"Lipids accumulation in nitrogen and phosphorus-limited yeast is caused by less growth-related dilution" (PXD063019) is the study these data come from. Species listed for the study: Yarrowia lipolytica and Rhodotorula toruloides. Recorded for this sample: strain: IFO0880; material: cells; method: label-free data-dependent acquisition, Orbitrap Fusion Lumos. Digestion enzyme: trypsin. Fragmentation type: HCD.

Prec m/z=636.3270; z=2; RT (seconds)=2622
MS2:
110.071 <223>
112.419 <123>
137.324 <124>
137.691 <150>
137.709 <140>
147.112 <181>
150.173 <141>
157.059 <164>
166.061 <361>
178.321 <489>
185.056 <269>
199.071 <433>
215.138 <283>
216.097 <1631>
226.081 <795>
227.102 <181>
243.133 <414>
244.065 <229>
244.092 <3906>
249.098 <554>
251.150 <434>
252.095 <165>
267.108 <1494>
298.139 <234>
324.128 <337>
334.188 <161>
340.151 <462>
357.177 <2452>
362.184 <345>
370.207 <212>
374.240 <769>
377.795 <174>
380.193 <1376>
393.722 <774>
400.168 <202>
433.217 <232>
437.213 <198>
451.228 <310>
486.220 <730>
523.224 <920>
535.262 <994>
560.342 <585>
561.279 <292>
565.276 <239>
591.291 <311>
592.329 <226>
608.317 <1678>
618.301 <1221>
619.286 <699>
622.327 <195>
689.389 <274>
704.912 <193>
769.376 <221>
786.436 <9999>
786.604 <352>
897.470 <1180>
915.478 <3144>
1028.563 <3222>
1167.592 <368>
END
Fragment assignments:
147.112,y1 +K
374.240,y4 +GGI
560.342,y6 +SV
689.389,y7 +E
786.436,y8 +P
393.722,y8++
915.478,y9 +E
1028.563,y10 +L
244.092,b2 +NE
357.177,b3 +L
486.220,b4 +E
897.470,y9-H2O
226.081,b2-H2O
340.151,b3-NH3
216.097,a2
215.138,internal EL-CO
227.102,internal EP
243.133,internal EL
Proposed peptide: NELEPESVGGIK
How sure: 99%
Chemical formula: C54H90N14O21
Share of listed intensity explained: 64%
Backbone bonds with an ion: 7 of 11
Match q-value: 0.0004
Measured neutral mass: 1270.639 Da